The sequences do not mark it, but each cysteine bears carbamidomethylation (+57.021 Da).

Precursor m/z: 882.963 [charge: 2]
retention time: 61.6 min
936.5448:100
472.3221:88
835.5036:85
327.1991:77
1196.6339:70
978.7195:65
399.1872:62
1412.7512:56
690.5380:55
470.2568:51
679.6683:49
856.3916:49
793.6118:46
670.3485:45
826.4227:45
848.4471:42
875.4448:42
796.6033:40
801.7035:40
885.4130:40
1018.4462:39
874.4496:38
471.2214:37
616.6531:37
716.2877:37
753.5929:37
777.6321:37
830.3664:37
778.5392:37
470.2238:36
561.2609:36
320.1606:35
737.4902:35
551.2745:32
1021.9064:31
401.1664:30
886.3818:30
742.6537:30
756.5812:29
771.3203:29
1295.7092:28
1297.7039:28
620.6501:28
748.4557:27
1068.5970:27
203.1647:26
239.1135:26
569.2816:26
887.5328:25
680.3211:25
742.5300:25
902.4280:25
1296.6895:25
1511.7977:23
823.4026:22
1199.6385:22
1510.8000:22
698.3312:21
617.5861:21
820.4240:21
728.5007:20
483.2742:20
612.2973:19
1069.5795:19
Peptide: APSVDVEMTSYLLLAR
Confidence in the match: highly likely
PTMs: none
Elemental formula: C78H129N19O25S
Calculated monoisotopic mass: 1763.9128 Da
Share of listed intensity explained: 25%
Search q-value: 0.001
Fragment assignments: y4 (472.3221), y7 (835.5036), y8 (936.5448), y10 (1196.6339), y11 (1295.7092), b5 (470.2238), b6 (569.2816), b7 (698.3312), b6-H2O (551.2745), b7-H2O (680.3211), prec-NH3(2+) (874.4496), internal PSVD (399.1872)

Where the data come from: Cleavage enzyme: trypsin. Measured on maXis.